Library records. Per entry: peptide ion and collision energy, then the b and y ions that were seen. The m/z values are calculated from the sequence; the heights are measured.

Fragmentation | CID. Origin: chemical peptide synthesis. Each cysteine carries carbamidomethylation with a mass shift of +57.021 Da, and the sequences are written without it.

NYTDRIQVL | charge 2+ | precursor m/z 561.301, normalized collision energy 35
231.1703 140 y2+
278.1135 130 b2+
359.2289 40 y3+
379.1612 20 b3+
446.2196 90 b7++
472.3130 30 y4+
495.7538 999 b8++
504.2797 40 y8++
628.4141 20 y5+
650.2892 40 b5+
743.4410 70 y6+
763.3734 110 b6+
844.4887 370 y7+
891.4319 290 b7+
990.5003 40 b8+

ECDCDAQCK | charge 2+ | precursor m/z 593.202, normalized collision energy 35
290.0805 123 b2+
307.1435 999 y2+
391.1520 68 y6++
405.1075 110 b3+
435.2020 547 y3+
448.6655 178 y7++
506.2391 534 y4+
565.1381 68 b4+
621.2661 602 y5+
680.1650 55 b5+
751.2021 14 b6+
781.2968 192 y6+
879.2607 68 b7+
896.3237 342 y7+
1039.2914 55 b8+

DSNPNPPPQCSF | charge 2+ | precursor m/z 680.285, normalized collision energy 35
253.1183 20 y2+
317.1092 60 b3+
413.1489 40 y3+
414.1619 30 b4+
528.2049 450 b5+
541.2075 20 y4+
625.2576 170 b6+
638.2603 80 y5+
722.3104 20 b7+
735.3130 180 y6+
832.3658 999 y7+
946.4088 60 y8+
947.4218 60 b9+
1043.4615 130 y9+
1107.4524 40 b10+
1194.4844 10 b11+

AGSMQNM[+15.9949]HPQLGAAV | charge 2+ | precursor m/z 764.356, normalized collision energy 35
260.1605 10 y3+
317.1819 20 y4+
347.1384 10 b4+
430.2660 30 y5+
470.2395 60 y9++
475.1969 40 b5+
549.7264 50 b10++
558.3246 20 y6+
589.2399 50 b6+
591.2902 40 y11++
606.2684 200 b11++
634.7792 100 b12++
655.3774 160 y7+
656.8105 210 y12++
670.2977 400 b13++
700.3265 140 y13++
705.8163 999 b14++
728.8372 50 y14++
736.2753 60 b7+
792.4363 60 y8+
873.3342 140 b8+
939.4717 40 y9+
1053.5146 140 y10+
1098.4456 110 b10+
1181.5731 50 y11+
1211.5295 120 b11+
1268.5510 20 b12+

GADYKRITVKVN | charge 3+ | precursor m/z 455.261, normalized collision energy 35
129.0659 32 b2+
133.0608 81 y1+
230.1499 387 y4++
232.1292 81 y2+
244.0928 226 b3+
337.2158 48 y6++
346.1797 161 b6++
360.2242 81 y3+
402.7218 177 b7++
407.1561 612 b4+
415.2664 258 y7++
459.2926 97 y4+
479.3138 483 y8++
502.7798 371 b9++
535.2511 113 b5+
560.3402 886 y5+
566.8273 725 b10++
616.3615 919 b11++
618.3589 999 y10++
653.8775 97 y11++
673.4243 64 y6+
691.3522 32 b6+
1004.5524 48 b9+

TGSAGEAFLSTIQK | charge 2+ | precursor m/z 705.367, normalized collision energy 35
246.1084 30 b3+
275.1714 90 y2+
317.1456 40 b4+
374.1670 30 b5+
388.2554 120 y3+
489.3031 579 y4+
503.2096 140 b6+
518.7873 20 y9++
547.2980 20 y10++
574.2467 200 b7+
576.3351 999 y5+
582.8166 40 y11++
626.3326 150 y12++
654.8433 30 y13++
689.4192 689 y6+
721.3151 130 b8+
834.3992 360 b9+
836.4876 929 y7+
907.5247 929 y8+
921.4312 260 b10+
1022.4789 50 b11+
1036.5674 230 y9+
1093.5887 539 y10+
1135.5630 50 b12+
1164.6259 130 y11+
1251.6580 30 y12+
1263.6216 130 b13+

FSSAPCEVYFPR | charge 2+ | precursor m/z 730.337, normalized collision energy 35
235.1077 20 b2+
272.1717 90 y2+
322.1397 10 b3+
393.1768 80 b4+
419.2401 190 y3+
534.2526 490 y8++
569.7711 70 y9++
582.3035 130 y4+
613.2872 100 y10++
650.2603 10 b6+
656.8032 30 y11++
681.3719 70 y5+
779.3029 20 b7+
810.4145 40 y6+
878.3713 40 b8+
970.4451 50 y7+
1041.4346 90 b9+
1067.4979 999 y8+
1138.5350 60 y9+
1188.5031 80 b10+
1225.5670 70 y10+

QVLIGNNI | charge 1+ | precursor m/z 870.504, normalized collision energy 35
246.1448 10 y2+
341.2183 210 b3+
360.1878 70 y3+
417.2092 130 y4+
454.3024 280 b4+
511.3239 240 b5+
530.2933 819 y5+
625.3668 559 b6+
643.3774 999 y6+
739.4097 979 b7+
742.4457 40 y7+

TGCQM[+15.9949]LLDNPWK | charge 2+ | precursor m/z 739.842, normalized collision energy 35
319.1071 70 b3+
333.1921 130 y2+
430.2449 809 y3+
447.1656 100 b4+
544.2878 999 y4+
580.7921 60 y9++
594.2010 140 b5+
659.3148 959 y5+
660.8074 649 y10++
689.3181 210 y11++
707.2851 849 b6+
772.3988 749 y6+
820.3692 340 b7+
885.4828 649 y7+
935.3961 849 b8+
1032.5183 809 y8+
1049.4391 450 b9+
1146.4918 40 b10+
1160.5769 300 y9+
1320.6075 20 y10+
1332.5712 160 b11+
1377.6290 20 y11+

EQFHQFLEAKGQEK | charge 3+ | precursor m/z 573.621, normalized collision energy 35
330.6874 624 y6++
461.2354 375 y4+
525.2849 250 y9++
589.3304 375 y5+
657.8437 375 y11++
658.3251 250 b11++
660.3675 250 y6+
731.3779 999 y12++
786.8757 250 b13++
789.4101 250 y7+